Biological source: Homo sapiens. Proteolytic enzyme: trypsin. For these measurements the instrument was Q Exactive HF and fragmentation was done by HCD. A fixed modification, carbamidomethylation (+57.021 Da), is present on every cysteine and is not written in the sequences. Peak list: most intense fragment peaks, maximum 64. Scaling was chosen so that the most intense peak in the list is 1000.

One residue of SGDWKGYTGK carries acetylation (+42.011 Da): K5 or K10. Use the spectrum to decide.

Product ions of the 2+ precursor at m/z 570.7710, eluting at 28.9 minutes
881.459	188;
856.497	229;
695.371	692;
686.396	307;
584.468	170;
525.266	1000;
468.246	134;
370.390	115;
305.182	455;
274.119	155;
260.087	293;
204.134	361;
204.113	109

The ion evidence from y2 at 204.134, y3 at 305.182 and y5 at 525.266 matches a modified K5 and not a modification on K10. The position is K5, as in SGDWK[+42.0106]GYTGK.

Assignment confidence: 0.99
Labelled peaks: 204.134 y2 | 260.087 b3 | 305.182 y3 | 468.246 y4 | 525.266 y5 | 695.371 y6 | 881.459 y7